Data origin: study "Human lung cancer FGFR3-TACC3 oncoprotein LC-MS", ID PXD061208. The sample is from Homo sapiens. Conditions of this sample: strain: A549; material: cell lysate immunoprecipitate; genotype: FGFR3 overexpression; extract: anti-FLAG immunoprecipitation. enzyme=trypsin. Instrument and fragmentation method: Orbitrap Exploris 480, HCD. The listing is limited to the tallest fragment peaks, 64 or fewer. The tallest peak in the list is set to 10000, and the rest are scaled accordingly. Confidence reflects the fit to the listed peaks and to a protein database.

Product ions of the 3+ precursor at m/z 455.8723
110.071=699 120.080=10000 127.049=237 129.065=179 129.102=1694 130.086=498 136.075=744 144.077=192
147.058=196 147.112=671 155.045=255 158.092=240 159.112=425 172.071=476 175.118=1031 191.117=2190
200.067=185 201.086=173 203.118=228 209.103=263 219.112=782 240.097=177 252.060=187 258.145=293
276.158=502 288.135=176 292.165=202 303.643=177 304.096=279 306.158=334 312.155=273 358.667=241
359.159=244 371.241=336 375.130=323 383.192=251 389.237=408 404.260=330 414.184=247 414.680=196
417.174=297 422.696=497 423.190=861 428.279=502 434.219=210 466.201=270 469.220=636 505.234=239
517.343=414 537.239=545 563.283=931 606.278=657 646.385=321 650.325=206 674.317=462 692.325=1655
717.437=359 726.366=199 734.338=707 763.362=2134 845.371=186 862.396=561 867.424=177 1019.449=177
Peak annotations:
120.080 imm(F)
191.117 int AF-CO
175.118 y1+
423.190 y6-NH3++
219.112 int AF
136.075 imm(Y)
734.338 y5+
110.071 imm(H)
606.278 y4+
469.220 y3+
862.396 y6+
172.071 b2+
306.158 y2+
155.045 b2-NH3+
359.159 y5-NH3++
158.092 y1-NH3+
505.234 y7++
144.077 a2+
845.371 y6-NH3+
303.643 y4++
Ranked matches:
#1 NGNAFQQHYMR	secure, 99%
Modifications: none
Elemental formula: C58H84N20O17S
Error: -6.8 ppm
Share of listed intensity explained: 53%
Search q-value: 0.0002
Protein: Pogo transposable element with ZNF domain (POGZ, Q7Z3K3)
Protein positions: 630-640